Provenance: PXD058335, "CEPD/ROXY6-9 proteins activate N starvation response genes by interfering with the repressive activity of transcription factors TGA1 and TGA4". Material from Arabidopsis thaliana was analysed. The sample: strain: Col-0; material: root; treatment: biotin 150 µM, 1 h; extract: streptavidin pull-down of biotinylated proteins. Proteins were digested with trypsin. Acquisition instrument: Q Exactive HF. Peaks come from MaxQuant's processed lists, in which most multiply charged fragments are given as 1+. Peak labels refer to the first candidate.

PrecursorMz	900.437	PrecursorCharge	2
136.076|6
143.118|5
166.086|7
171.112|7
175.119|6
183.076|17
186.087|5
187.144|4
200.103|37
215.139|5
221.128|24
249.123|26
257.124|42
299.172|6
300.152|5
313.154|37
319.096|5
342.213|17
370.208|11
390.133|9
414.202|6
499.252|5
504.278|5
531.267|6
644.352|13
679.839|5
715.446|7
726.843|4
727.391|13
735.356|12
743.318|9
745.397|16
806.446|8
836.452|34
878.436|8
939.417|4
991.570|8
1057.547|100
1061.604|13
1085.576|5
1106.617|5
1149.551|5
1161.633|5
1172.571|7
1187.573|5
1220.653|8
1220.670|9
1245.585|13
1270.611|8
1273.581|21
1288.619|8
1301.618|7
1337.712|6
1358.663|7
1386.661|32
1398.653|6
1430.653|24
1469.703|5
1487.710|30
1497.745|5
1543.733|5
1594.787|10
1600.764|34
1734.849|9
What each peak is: 166.09 (y1 +F); 313.15 (y2 +F); 414.20 (y3 +T); 1057.55 (y8); 1172.57 (y9 +D); 1301.62 (y10 +E); 1430.65 (y11 +E); 1543.73 (y12 +L); 1600.76 (y13 +G); 200.10 (b2 +AQ); 257.12 (b3 +G); 370.21 (b4 +L); 499.25 (b5 +E); 743.32 (b7 +ED); 1273.58 (b11); 1386.66 (b12 +L); 1487.71 (b13 +T); 183.08 (b2-NH3); 1469.70 (b13-H2O); 735.36 (b13-H2O++); 342.21 (a4); 1245.59 (a11); 1358.66 (a12); 143.12 (internal-GL-CO); 171.11 (internal-GL); 186.09 (internal-QG); 187.14 (internal-LT-CO); 215.14 (internal-LT); 221.13 (internal-TF-CO); 249.12 (internal-TF); 299.17 (internal-QGL); 531.27 (internal-PRNY); 644.35 (internal-PRNYL); 745.40 (internal-PRNYLT); 136.08 (imm Y)
Proposed sequence: AQGLEEDPRNYLTFF
Match probability: 99%
Molecular formula: C82H118N20O26
Calculated monoisotopic mass: 1798.8526 Da
Matched intensity: 73%
Observed mass: 1798.859 Da